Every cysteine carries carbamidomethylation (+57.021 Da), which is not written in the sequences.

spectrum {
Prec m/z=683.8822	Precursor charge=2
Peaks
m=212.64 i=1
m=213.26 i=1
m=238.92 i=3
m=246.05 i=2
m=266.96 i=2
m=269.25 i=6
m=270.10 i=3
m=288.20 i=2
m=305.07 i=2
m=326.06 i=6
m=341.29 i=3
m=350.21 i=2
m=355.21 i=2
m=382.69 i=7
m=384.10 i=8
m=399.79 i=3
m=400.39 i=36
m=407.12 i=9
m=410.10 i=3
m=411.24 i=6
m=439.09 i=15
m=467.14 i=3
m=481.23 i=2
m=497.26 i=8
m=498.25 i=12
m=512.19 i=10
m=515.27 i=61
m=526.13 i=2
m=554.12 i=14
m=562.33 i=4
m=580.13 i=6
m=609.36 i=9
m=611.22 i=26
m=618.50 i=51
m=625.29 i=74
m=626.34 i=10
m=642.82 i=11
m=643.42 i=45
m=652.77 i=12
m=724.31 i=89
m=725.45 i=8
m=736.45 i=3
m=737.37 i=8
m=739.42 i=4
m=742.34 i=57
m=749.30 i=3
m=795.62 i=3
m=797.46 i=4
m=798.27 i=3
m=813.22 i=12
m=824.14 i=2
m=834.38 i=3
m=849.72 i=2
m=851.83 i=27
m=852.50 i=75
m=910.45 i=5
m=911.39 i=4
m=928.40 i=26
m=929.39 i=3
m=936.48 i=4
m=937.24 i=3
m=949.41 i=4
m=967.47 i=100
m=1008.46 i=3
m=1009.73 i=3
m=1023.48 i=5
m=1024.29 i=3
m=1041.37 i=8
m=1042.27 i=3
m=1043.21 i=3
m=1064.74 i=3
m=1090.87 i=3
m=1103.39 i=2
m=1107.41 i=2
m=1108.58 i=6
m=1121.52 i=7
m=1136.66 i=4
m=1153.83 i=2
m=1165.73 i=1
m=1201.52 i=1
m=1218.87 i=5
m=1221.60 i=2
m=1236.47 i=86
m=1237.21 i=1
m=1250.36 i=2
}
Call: VLLIDAVQDPGNL [firm, 99%]
Formula: C61H103N15O20
Theoretical neutral mass: 1365.7504 Da
Explained intensity: 64%
Backbone bonds with an ion: 8 of 12
From protein: 23S rRNA (guanosine(2553)-2'-O)-methyltransferase RlmP (rlmP, P94538)
Residues whose order the peaks leave open: V1-L3, P10-G11, N12-L13
Peak assignments: y2 = 246.05; b3 = 326.06; y4 = 400.39; a4 = 411.24; b4 = 439.09; y5-H2O = 497.26; y5-NH3 = 498.25; y5 = 515.27; b5 = 554.12; b6 = 625.29; b6 13C = 626.34; y6 = 643.42; b7 = 724.31; b7 13C = 725.45; y7 = 742.34; y8 = 813.22; b8-H2O = 834.38; b8 = 852.50; y9-H2O = 910.45; y9 = 928.40; y9 13C = 929.39; b9-H2O = 949.41; b9 = 967.47; y10-H2O = 1023.48; y10-H2O 13C = 1024.29; y10 = 1041.37; y10 13C = 1042.27; b11 = 1121.52; y11-H2O = 1136.66

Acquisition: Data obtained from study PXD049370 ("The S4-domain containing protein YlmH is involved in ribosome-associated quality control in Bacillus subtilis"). Sample organism: Bacillus subtilis subsp. subtilis str. 168. Conditions of this sample: strain: 168; material: cells; medium: LB; extract: anti-FLAG affinity pull-down, in-gel tryptic digest. The sample was digested using trypsin. Instrument for these spectra: Q Exactive Plus. Fragments were measured at unit resolution, so match them within 0.5 m/z.